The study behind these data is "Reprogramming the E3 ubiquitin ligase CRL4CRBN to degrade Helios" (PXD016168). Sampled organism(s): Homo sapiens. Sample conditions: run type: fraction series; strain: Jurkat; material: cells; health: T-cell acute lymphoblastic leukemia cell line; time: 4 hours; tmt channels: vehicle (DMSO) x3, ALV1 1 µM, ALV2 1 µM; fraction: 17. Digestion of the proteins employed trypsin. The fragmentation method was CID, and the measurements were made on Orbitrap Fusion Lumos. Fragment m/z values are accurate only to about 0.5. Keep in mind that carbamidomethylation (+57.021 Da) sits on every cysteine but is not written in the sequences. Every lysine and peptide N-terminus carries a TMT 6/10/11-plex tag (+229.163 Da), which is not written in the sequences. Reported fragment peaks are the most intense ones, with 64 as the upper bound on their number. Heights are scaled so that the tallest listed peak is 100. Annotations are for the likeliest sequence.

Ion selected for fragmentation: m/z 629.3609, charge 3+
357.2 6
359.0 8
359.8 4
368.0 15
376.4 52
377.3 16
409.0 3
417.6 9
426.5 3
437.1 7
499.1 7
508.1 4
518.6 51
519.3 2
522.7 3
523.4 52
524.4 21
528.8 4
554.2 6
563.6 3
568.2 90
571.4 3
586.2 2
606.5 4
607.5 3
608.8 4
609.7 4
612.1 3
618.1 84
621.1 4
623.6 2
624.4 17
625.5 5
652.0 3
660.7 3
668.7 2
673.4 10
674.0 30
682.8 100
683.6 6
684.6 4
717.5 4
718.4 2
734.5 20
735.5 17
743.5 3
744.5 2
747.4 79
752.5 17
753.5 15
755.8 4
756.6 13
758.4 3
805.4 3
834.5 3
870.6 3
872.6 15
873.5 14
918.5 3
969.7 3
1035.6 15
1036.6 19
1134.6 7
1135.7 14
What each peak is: {"682.8": "b10²⁺", "568.2": "b8²⁺", "376.4": "y1", "523.4": "y2", "518.6": "b7²⁺", "524.4": "y2 iso1", "734.5": "y4-H2O", "752.5": "y4", "624.4": "y3", "377.3": "y1 iso1", "872.6": "b6", "1035.6": "b7", "673.4": "b10-H2O²⁺", "1134.6": "b8", "625.5": "y3 iso1", "606.5": "y3-H2O", "743.5": "b5"}
Likeliest peptide: ALESIEYVQTFK, 99%
Monoisotopic mass: 1885.0603 Da
Precursor error: +0.3 ppm
Protein: Serine/threonine-protein phosphatase 4 regulatory subunit 3B (PPP4R3B, Q5MIZ7)
Protein positions: 662-673
Taxon: Homo sapiens
Measured neutral mass: 1885.061 Da
Residues the ladder does not order: A1-I5